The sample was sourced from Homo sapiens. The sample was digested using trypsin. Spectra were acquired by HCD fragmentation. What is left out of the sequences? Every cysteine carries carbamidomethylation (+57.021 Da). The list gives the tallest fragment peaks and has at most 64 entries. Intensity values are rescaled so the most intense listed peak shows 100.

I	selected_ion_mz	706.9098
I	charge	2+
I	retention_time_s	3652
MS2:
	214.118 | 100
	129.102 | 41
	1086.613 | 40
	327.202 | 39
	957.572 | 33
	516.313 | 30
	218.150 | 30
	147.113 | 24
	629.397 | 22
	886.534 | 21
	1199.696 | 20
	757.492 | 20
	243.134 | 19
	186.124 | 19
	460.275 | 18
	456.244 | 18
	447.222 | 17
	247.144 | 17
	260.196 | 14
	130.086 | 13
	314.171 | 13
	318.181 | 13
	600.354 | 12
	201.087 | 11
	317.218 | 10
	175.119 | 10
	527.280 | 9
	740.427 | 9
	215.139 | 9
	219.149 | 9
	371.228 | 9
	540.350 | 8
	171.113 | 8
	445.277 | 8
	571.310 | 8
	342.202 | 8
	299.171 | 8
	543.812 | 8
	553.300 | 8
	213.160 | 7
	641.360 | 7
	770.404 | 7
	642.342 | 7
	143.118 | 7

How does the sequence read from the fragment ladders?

The 2+ precursor at m/z 706.9098 corresponds to a neutral mass of 1411.805 Da.

y series, reading in from the C-terminus, initial value water plus a proton (19.018):
y1 147.113: +128.095 = K
y2 218.150: +71.037 = A
y3 317.218: +99.068 = V
y4 445.277: +128.059 = Q
y5 516.313: +71.036 = A
y6 629.397: +113.084 = L/I
y7 757.492: +128.095 = K
y8 886.534: +129.042 = E
y9 957.572: +71.038 = A
y10 1086.613: +129.041 = E
y11 1199.696: +113.083 = L/I
Interval from the last y ion to the full peptide (MH+): 213.12 = possibly G + R, or N + V (order not shown)

b series, reading in from the N-terminus, initial value a proton (1.007):
b2 214.118: +213.111 = possibly G + R, or N + V (order not shown)
b3 327.202: +113.084 = L/I
b4 456.244: +129.042 = E
b5 527.280: +71.036 = A

Partial sequence: (213.111 Da)LEAEKLAQVAK. Leu and Ile weigh the same, so both are written L.

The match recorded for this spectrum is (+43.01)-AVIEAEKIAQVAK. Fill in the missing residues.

213.111 Da is (+43.01)-AV, whose residues add up to 213.111.
Calculated mass 1411.803 Da; observed 1411.805 Da.

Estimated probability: 0.99
Labelled peaks:
mz,ion
214.118,b2
129.102,y1-H2O
1086.613,y10
327.202,b3
957.572,y9
516.313,y5
218.150,y2
147.113,y1
629.397,y6
886.534,y8
1199.696,y11
757.492,y7
243.134,int IE
186.124,a2
456.244,b4
130.086,y1-NH3
314.171,int IEA
600.354,y11 2+
201.087,int EA
317.218,y3
527.280,b5
215.139,int IE-CO
371.228,int EKI
171.113,int VA
445.277,y4
342.202,int VIE
299.171,int AQV
543.812,y10 2+
213.160,int VI
143.118,int VA-CO